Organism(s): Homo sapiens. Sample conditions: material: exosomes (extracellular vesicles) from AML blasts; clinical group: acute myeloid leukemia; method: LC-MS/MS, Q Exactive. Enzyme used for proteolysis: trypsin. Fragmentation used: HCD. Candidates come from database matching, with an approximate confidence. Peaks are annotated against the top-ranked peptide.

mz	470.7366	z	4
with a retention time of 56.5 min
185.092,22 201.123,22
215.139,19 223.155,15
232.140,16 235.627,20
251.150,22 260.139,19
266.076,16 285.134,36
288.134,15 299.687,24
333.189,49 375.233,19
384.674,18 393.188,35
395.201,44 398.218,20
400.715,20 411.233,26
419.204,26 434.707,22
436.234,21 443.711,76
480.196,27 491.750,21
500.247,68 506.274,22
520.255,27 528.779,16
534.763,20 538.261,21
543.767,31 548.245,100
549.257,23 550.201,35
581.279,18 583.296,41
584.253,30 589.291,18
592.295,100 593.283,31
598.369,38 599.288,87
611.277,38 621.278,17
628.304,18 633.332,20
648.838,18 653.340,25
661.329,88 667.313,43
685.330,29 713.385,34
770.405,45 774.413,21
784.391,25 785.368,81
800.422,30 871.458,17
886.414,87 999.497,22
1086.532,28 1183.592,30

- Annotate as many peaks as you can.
  232.14 y2 +GR | 333.19 y3 +T | 235.63 y4 2+ +H | 599.29 y5 +E | 785.37 y6 +W | 393.19 y6 2+ | 886.41 y7 +T | 443.71 y7 2+ | 999.50 y8 +I | 500.25 y8 2+ | 1086.53 y9 +S | 543.77 y9 2+ | 1183.59 y10 +P | 592.30 y10 2+ | 395.20 y10 3+ | 648.84 y11 2+ +I | 589.29 y15 3+ | 584.25 b5 | 581.28 y5-H2O | 384.67 y6-NH3 2+ | 434.71 y7-H2O 2+ | 534.76 y9-H2O 2+ | 583.30 y10-H2O 2+ | 185.09 int(PS) | 201.12 int(SI) | 215.14 int(IT) | 223.16 int(HI-CO) | 251.15 int(HI) | 260.14 int(TW-CO) | 285.13 int(FH) | 288.13 int(TW) | 398.22 int(FHI)

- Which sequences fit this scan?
  NGQFHIPSITWEHTGR
Confidence: near certain, 99%

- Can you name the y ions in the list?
  y2, y3, y4, y5, y6, y7, y8, y9, y10, y11 and y15.